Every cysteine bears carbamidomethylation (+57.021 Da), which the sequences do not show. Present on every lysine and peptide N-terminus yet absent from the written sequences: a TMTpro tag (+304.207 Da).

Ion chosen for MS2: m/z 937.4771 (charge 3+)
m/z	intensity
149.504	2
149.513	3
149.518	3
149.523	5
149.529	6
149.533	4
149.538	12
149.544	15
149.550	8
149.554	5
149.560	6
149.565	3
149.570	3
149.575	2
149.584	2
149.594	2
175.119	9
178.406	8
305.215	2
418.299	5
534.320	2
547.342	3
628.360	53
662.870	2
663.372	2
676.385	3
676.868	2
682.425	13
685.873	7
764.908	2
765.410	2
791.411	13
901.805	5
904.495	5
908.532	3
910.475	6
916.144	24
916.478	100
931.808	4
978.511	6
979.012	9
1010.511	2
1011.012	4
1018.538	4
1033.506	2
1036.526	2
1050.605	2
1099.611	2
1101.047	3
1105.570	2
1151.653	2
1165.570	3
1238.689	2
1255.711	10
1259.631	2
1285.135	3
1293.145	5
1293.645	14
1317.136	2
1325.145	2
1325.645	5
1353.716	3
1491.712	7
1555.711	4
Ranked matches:
* LEEDINSSM(ox)TN(deam)STAASRPPVTLR (confident)
Calculated monoisotopic mass: 2809.4088 Da
Mass error: +0.2 ppm
Explained intensity: 45%
Species: Homo sapiens
Measured neutral mass: 2809.409 Da
Order taken from the database: S8-T10, S12-T13, A14-R17, P18-L22
Peak assignments: 628.360 y12++; 916.144 parent-CH4SO+++; 791.411 b4+; 682.425 y6+; 1255.711 y12+; 175.119 y1+; 979.012 y19-CH4SO++ isotope; 685.873 y13++; 1491.712 b11-CH4SO+; 978.511 y19-CH4SO++; 904.495 b5+; 418.299 b1+; 931.808 parent-NH3+++; 1011.012 y19++ isotope; 1018.538 b6+; 1555.711 b11+; 547.342 b2+; 676.385 b3+; 908.532 y8-NH3+; 1353.716 y13-NH3+; 1238.689 y12-NH3+; 1105.570 b7+; 534.320 y10++; 1050.605 y10-NH3+; 1151.653 y11-NH3+; 676.868 y13-H2O++; 1010.511 y19++; 305.215 tag ion

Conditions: Organism of origin: Homo sapiens. Sample details: strain: HCT116; material: cell lysate; extract: soluble fraction after 48-58 °C heat gradient; multiplexed treatments: water control, O-acetyl-ADP-ribose, ADP-ribose, nicotinamide, NAD, AMP (1 mM each). Digestion protease: trypsin. Acquisition details: instrument Orbitrap Fusion Lumos, fragmentation HCD.